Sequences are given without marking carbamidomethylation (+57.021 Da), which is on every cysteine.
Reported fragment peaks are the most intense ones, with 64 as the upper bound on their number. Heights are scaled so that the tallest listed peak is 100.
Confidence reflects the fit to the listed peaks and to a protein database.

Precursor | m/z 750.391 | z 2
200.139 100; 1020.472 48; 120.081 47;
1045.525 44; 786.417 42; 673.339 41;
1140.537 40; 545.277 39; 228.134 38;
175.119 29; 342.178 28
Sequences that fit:
1. NLNLQMIQGQNAR	99%
Modified residues: none | Chemical formula: C61H106N22O20S | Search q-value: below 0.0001 | From protein: Uncharacterized protein (THAPSDRAFT_3883, B8BW83) | Measured neutral mass: 1498.767 Da
Peak labels:
200.139 100 = a2; 1020.472 48 = none; 120.081 47 = none;
1045.525 44 = y9; 786.417 42 = y7; 673.339 41 = y6;
1140.537 40 = none; 545.277 39 = y5; 228.134 38 = b2;
175.119 29 = y1; 342.178 28 = b3

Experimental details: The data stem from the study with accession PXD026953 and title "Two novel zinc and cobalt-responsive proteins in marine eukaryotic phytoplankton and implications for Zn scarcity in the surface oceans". The sample: organism: Thalassiosira pseudonana; strain: CCMP1335; material: whole cells; treatment: zinc added (no cobalt); time: log phase; medium: EDTA-buffered trace metal seawater medium. Digestion: trypsin. Run on Q Exactive.